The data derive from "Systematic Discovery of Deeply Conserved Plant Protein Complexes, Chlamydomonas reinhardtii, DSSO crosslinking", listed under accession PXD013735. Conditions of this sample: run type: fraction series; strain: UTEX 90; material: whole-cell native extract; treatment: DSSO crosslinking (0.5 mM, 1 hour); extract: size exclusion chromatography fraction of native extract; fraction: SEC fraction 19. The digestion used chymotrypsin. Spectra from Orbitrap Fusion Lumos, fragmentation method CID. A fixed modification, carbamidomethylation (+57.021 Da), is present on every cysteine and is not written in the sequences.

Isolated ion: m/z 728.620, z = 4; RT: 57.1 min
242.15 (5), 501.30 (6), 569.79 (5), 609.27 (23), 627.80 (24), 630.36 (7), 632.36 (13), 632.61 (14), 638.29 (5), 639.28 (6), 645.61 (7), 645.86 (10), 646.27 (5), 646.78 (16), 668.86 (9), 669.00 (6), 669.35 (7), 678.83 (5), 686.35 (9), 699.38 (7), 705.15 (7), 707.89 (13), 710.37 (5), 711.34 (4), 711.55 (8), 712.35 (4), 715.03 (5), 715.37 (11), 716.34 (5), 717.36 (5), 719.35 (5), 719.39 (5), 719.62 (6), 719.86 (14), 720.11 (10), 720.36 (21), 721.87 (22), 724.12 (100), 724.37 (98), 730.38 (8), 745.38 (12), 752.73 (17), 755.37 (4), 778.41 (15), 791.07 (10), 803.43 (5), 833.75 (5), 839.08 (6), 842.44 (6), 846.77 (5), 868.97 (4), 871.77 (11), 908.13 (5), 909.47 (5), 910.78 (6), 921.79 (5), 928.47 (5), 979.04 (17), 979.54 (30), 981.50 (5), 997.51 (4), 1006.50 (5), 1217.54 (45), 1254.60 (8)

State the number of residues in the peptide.
26 residues.

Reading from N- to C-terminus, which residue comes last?
Leucine or isoleucine, written L/I.

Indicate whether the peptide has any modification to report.
No, none.

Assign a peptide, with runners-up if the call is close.
QGINQDISRESQLANREQVDAARAEL - 0.99

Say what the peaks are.
724.12 [precursor-H2O^4]; 724.37 [precursor-NH3^4]; 721.87 [y13^2]; 752.73 [y20^3]; 778.41 [y14^2]; 745.38 [y7]; 715.37 [y19^3 iso1]; 871.77 [y23^3]; 791.07 [y21^3]; 686.35 [y12^2]; 630.36 [y6]; 842.44 [y15^2]; 639.28 [b6-NH3]; 678.83 [b12^2]; 909.47 [y24^3]; 715.03 [y19^3]; 242.15 [internal-QL]; 638.29 [b6-H2O]; 833.75 [y22^3]; 928.47 [y25^3]

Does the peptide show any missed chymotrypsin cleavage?
The sequence shows 1: after L13.